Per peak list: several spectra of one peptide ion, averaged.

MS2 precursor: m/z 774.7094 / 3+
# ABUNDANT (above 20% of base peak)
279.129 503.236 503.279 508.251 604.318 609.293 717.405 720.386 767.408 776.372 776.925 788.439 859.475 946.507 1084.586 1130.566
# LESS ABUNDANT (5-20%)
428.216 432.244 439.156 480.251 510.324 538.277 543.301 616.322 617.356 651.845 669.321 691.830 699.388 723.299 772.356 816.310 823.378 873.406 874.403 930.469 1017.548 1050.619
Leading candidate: GFGFVTYTSSEEASAAITALDGK (secure, 99%)
Elemental formula: C103H156N24O37; Calculated mass: 2321.1063 Da; Explained intensity: 47%; Stretches of unproven order: G1-V5, S9-E12, L20-K23
Assignments: y4 at 432.244, y5 +A at 503.279, y6 +T at 604.318, y7 +I at 717.405, y8 +A at 788.439, y9 +A at 859.475, y10 +S at 946.507, y11 +A at 1017.548, b5 at 508.251, b6 +T at 609.293, b7 +Y at 772.356, b8 +T at 873.406, y7-18 at 699.388, a5 at 480.251, b8 isotope at 874.403

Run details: Organism: Zea mays. Peptide fragmentation: CID.